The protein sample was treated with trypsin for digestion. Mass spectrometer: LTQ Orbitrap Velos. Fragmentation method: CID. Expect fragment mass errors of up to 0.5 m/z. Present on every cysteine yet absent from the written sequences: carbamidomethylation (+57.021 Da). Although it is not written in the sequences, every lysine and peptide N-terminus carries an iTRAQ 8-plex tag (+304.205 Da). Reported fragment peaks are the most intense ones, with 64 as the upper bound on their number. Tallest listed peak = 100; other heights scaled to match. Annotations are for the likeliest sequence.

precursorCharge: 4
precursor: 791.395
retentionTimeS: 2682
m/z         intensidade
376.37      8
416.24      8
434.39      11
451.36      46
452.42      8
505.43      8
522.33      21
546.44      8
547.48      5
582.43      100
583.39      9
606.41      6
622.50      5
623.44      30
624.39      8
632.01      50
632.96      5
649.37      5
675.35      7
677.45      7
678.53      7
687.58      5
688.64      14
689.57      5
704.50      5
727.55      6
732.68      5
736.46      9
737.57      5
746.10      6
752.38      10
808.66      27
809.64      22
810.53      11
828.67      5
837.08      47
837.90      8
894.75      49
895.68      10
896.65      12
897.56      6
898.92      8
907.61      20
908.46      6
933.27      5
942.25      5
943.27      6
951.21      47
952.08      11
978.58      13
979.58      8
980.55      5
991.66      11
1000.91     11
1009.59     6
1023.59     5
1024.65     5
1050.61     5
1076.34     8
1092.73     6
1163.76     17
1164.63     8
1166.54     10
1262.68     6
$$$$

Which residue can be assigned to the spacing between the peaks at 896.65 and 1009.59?
It works out to 112.94, which fits leucine or isoleucine (L/I) (residue mass 113.08).

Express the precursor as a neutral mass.
Using (m/z − 1.00728) × 4, the mass is 3161.551 Da.

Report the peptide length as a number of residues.
Number of residues: 25.

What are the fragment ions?
y1 = 451.36, y2 = 522.33, y3 = 623.44, y4 = 752.38, y6 = 896.65, y7 = 1009.59, y13++ = 837.08, y14++ = 894.75, y15++ = 951.21, y16++ = 1000.91, b1 = 376.37, b3 = 606.41, b6 = 907.61, b7 = 978.58, b8 = 1092.73, b9 = 1163.76, b9++ = 582.43, b10 = 1262.68, b10++ = 632.01, b11++ = 688.64, b12++ = 746.10, y1-NH3 = 434.39, y12++ or b5 = 808.66, y7-H2O or y16-H2O++ = 991.66, y1 M+1 = 452.42, y3 M+1 = 624.39, y6 M+1 = 897.56, b6 M+1 = 908.46, b7 M+1 = 979.58, b9 M+1 = 1164.63

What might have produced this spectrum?
AETSDVANAVLDGADCIM(ox)LSGETAK
Chance of being right: 0.99